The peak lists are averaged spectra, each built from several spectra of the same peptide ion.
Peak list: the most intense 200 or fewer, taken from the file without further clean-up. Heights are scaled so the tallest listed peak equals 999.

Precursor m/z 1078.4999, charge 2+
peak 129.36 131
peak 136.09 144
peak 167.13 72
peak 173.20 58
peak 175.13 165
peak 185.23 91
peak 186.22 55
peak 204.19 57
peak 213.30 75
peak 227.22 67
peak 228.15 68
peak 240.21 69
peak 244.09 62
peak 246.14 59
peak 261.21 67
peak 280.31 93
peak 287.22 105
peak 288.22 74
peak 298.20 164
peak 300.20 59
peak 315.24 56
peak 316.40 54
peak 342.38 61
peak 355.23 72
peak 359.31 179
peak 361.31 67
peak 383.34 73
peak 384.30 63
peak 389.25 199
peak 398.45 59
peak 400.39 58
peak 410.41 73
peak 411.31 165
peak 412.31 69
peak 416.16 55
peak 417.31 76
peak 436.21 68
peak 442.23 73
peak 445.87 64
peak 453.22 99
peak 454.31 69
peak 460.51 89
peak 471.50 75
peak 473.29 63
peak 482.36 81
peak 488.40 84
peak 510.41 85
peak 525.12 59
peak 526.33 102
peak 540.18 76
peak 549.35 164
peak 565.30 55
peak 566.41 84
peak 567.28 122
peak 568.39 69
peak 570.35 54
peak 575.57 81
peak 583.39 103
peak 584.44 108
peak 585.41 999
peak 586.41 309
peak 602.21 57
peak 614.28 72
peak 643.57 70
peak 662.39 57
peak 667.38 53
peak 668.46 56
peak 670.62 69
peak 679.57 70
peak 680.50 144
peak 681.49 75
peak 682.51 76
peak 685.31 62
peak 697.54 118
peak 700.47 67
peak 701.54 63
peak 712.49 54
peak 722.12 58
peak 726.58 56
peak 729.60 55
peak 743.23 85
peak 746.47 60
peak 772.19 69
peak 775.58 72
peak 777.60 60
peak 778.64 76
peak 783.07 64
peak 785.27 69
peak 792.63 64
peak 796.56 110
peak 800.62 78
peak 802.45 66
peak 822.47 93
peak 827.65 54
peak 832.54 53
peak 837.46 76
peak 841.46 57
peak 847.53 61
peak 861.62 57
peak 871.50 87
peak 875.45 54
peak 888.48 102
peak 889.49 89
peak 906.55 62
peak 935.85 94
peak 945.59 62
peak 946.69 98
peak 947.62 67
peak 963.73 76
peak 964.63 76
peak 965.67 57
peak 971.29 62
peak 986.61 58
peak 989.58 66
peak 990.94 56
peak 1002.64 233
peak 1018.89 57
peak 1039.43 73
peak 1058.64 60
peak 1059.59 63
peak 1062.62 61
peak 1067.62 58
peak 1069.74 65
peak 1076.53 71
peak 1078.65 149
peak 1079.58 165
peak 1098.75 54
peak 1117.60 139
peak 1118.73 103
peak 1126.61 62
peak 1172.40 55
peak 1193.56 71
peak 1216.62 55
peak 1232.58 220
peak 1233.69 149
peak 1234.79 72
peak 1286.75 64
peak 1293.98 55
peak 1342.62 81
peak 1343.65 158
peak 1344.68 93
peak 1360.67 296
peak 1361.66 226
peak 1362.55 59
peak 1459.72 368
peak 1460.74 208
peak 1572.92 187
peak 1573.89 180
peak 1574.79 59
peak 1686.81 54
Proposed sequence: DGNPSLLVQDDGGGMDPEALR
ID confidence: near certain, 99%
Cleavages seen: 16 of 20
Order not fixed by the main ion series: D1-G2, P4-L6, G14-M15
Peak assignments:
175.13  y(1)
288.22  y(2)
359.31  y(3)
488.40  y(4)
585.41  y(5)
700.47  y(6)
888.48  y(8)
945.59  y(9)
1002.64  y(10)
1117.60  y(11)
1232.58  y(12)
1360.67  y(13)
1459.72  y(14)
1572.92  y(15)
935.85  y(18) 2+
173.20  b(2)
287.22  b(3)
584.44  b(6)
697.54  b(7)
796.56  b(8)
342.38  y(3)-NH3
682.51  y(6)-H2O
871.50  y(8)-NH3
1342.62  y(13)-H2O
1343.65  y(13)-NH3
453.22  b(5)-H2O
566.41  b(6)-H2O
567.28  b(6)-NH3
680.50  b(7)-NH3
906.55  b(9)-H2O
1193.56  b(12)-H2O
1126.61  a(11)
586.41  y(5) 13C
681.49  b(7)-NH3 13C
1118.73  y(11) 13C
1233.69  y(12) 13C
1344.68  y(13)-NH3 13C
1361.66  y(13) 13C
1460.74  y(14) 13C
1573.89  y(15) 13C

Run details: Taxon: Zea mays. Fragment ions were generated by HCD. MS2 resolution: low (0.5 m/z tolerance).